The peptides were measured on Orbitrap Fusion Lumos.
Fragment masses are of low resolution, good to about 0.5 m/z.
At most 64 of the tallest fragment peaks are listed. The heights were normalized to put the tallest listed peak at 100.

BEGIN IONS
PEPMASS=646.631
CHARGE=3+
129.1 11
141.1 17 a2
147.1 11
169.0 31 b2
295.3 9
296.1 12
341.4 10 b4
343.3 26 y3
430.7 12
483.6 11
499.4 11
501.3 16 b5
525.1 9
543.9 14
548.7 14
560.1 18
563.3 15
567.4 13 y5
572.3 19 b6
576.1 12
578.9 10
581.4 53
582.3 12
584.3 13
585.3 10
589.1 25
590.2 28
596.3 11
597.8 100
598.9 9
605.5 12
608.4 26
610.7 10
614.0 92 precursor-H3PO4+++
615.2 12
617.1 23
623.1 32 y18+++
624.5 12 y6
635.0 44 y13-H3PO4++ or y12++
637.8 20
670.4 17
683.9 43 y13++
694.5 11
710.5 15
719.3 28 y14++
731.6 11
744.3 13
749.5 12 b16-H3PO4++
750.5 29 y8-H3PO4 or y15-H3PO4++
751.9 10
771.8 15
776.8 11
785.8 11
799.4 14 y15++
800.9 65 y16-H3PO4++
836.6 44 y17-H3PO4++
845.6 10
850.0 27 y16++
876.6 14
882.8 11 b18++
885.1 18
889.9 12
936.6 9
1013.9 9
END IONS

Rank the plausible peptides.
{"APATC[Carbamidomethyl]APPRPAGS[Phospho]GHSPAR": "high, 95%", "APATC[Carbamidomethyl]APPRPAGSGHS[Phospho]PAR": "very low, 5%"}

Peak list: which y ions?
y3, y5, y6, y13, y14, y15, y16 and y18.

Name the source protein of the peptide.
Proline-rich protein 18 (PRR18, Q8N4B5), residues 86 to 104.

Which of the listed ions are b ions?
b2, b4, b5, b6 and b18.